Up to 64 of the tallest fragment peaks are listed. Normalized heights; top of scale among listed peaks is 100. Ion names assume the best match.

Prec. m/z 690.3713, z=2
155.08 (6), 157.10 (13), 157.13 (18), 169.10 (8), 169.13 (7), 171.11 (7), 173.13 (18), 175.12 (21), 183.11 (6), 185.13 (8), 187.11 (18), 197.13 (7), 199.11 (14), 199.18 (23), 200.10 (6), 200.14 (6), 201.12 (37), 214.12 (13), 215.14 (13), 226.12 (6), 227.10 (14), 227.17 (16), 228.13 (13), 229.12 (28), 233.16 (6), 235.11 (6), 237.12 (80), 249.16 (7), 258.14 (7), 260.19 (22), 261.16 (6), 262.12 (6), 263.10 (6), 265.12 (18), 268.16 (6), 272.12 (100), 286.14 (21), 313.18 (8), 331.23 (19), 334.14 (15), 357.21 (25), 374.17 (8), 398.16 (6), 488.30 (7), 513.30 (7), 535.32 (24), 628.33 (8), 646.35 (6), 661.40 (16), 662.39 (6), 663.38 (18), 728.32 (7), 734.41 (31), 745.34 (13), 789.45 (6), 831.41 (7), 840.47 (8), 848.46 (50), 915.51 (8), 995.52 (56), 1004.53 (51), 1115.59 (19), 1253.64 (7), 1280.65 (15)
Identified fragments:
m/z 157.10: b2
m/z 260.19: y2
m/z 272.12: b3
m/z 286.14: internal GDL
m/z 331.23: y3
m/z 535.32: y5
m/z 646.35: y6-NH3
m/z 663.38: y6
m/z 734.41: y7
m/z 848.46: y8
m/z 995.52: y9
m/z 1280.65: y12
Top candidate: VGDLFNAQGFALK 99%
PTMs: none
Calculated monoisotopic mass: 1378.7245 Da
Precursor mass error: +2.6 ppm
Bond coverage: 10 of 12
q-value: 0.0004
Neutral mass: 1378.728 Da
Order taken from the database: G9-F10, L12-K13

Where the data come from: Peptides were produced with trypsin as the protease. Source instrument: Q Exactive.